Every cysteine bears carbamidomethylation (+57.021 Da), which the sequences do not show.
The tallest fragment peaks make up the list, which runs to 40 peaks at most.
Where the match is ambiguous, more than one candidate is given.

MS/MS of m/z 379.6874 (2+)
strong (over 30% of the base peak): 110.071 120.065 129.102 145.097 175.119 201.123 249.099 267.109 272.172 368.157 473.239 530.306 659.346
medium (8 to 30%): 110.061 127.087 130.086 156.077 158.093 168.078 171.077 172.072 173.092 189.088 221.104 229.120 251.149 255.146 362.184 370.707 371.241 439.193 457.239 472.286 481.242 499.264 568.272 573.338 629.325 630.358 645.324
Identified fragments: 110.071 -> H immonium; 120.065 -> y1; 145.097 -> a2; 173.092 -> b2; 189.088 -> y2-H2O; 368.157 -> int TEH; 439.193 -> b4; 457.239 -> y4; 481.242 -> int TEHL; 568.272 -> y5-H2O
Ranking:
  ATEHLST, uncertain, 60%

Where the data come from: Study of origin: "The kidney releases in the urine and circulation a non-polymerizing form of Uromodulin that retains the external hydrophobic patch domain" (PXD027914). Sample organism: Homo sapiens. Sample details: material: urine; method: Orbitrap Exploris 480, FAIMS 3 compensation voltages, 180 min gradient. Proteins were proteolysed with trypsin. Peptides were fragmented with HCD.